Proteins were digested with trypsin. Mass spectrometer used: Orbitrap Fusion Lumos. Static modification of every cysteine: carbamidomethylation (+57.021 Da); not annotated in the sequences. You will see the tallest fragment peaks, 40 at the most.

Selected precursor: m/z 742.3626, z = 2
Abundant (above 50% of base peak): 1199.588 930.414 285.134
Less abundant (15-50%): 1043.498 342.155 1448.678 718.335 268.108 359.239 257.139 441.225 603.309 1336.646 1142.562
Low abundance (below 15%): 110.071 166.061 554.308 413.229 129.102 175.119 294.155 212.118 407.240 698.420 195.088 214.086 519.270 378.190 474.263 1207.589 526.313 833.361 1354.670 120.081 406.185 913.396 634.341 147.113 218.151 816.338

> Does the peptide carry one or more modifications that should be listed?
The answer is no.

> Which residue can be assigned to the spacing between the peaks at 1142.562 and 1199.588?
A difference of 57.026 is observed; it matches glycine (G), residue mass 57.021.

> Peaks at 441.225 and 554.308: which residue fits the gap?
gap=113.083; residue=leucine or isoleucine (L/I); residue mass=113.084

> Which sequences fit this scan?
FHGVLPDDEDALR (near certain)

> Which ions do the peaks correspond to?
{"110.071": "imm. H", "120.081": "imm. F", "175.119": "y1", "195.088": "internal HG", "257.139": "a2", "285.134": "b2", "294.155": "internal HGV", "342.155": "b3", "359.239": "y3", "407.240": "internal HGVL", "413.229": "a4", "441.225": "b4", "474.263": "y4", "526.313": "a5", "554.308": "b5", "603.309": "y5", "718.335": "y6", "816.338": "y7-NH3", "833.361": "y7", "913.396": "y8-NH3", "930.414": "y8", "1043.498": "y9", "1142.562": "y10", "1199.588": "y11", "1336.646": "y12"}

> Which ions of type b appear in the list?
b2, b3, b4 and b5.

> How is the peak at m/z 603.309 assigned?
m/z: 603.309 | Ion: y5 | Description: the last 5 residues (EDALR), charge 1+

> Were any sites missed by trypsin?
No, none.